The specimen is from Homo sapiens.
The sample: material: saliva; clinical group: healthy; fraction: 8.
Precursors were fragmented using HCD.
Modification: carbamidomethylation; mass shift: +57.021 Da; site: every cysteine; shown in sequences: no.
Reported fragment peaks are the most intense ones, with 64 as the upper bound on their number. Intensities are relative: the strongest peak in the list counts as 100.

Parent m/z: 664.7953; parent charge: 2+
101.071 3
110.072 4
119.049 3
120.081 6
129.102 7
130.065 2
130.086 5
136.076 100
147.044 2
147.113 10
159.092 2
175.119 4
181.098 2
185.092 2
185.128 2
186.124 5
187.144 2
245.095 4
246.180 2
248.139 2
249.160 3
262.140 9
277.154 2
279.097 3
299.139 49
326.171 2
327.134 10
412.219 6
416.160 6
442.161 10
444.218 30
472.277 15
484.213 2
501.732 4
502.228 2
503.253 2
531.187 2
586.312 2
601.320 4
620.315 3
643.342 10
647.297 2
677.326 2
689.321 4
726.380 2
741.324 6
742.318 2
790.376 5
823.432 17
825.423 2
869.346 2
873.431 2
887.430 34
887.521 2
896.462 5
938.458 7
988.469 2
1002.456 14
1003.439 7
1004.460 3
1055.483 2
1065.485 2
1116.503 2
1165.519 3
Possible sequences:
- YYDPM(+15.99)GNPLDK (confidence 0.99)
Monoisotopic mass: 1327.5755 Da
Error: +0.4 ppm
Matched intensity: 77%
Protein match: Protein-glutamine gamma-glutamyltransferase E (TGM3, Q08188)
Precursor neutral mass: 1327.576 Da
Peaks accounted for:
m/z 129.102: y1-H2O
m/z 130.086: y1-NH3
m/z 136.076: Imm-Y
m/z 147.113: y1
m/z 245.095: PM(+15.99) internal
m/z 262.140: y2
m/z 279.097: YD internal
m/z 299.139: a2
m/z 326.171: PLD internal
m/z 327.134: b2
m/z 412.219: y8-CH4SO^2
m/z 416.160: PM(+15.99)GN internal
m/z 442.161: b3
m/z 444.218: y8^2
m/z 472.277: y4
m/z 501.732: y9^2
m/z 643.342: y6
m/z 726.380: y7-CH4SO
m/z 790.376: y7
m/z 823.432: y8-CH4SO
m/z 887.430: y8
m/z 938.458: y9-CH4SO
m/z 1002.456: y9
m/z 1165.519: y10